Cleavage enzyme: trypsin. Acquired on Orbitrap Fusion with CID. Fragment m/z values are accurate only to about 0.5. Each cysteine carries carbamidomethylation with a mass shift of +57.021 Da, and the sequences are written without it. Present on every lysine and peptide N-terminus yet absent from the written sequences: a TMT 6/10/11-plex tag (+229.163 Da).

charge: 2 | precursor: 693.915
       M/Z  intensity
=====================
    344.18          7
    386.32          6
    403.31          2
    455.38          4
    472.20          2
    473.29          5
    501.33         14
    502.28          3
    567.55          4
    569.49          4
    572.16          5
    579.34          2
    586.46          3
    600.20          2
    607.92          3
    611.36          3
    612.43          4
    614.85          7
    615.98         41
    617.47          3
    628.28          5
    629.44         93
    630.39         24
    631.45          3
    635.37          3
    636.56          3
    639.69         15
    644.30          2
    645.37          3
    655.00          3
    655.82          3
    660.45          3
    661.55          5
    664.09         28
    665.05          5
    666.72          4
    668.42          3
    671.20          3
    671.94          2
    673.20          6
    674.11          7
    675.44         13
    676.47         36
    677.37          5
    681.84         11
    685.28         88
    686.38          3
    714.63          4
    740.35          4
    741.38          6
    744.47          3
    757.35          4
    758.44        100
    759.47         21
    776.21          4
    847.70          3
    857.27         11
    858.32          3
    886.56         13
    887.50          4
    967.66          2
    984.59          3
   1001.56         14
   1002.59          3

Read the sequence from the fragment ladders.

Precursor m/z = 693.915, charge = 2+, neutral mass = 1385.815 Da.

y ladder (C-terminus first), start = water + proton (19.018):
y(n) 629.44: +610.42 = an unread stretch
y(n) 744.47: +115.03 = D
y(n) 886.56: +142.09 = maybe A + A
y(n) 1001.56: +115.00 = D
Step from the last y ion to MH+: 385.26 = R with the terminal +229.16

The b ions, taken from the N-terminus, build up from a proton (1.007):
b1 386.32: +385.31 = R with the terminal +229.16
b2 501.33: +115.01 = D
b(n) 758.44: +257.11 = a gap (could be A + W, or C(+57.02) + P, or E + Q, or R + T, in either order)
From the final b ion to the whole peptide (MH+ minus water): 610.37 = an unread stretch

From these steps alone: RD(142.09 Da)D(610.42 Da).

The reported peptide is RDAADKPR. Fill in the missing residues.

- AA: calculated 142.074, observed 142.09
- K(tmt)PR: calculated 610.412, observed 610.42
Its calculated mass is 1385.814 Da, and the precursor gives 1385.815.

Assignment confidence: very likely, 95%
Identified fragments: {"386.32": "b1", "473.29": "a2", "501.33": "b2", "502.28": "b2 13C", "612.43": "y3-NH3", "629.44": "y3", "630.39": "y3 13C", "685.28": "prec-H2O++", "740.35": "b5-H2O", "741.38": "b5-NH3", "744.47": "y4", "758.44": "b5", "759.47": "b5 13C", "886.56": "y6", "887.50": "y6 13C", "984.59": "y7-NH3", "1001.56": "y7", "1002.59": "y7 13C"}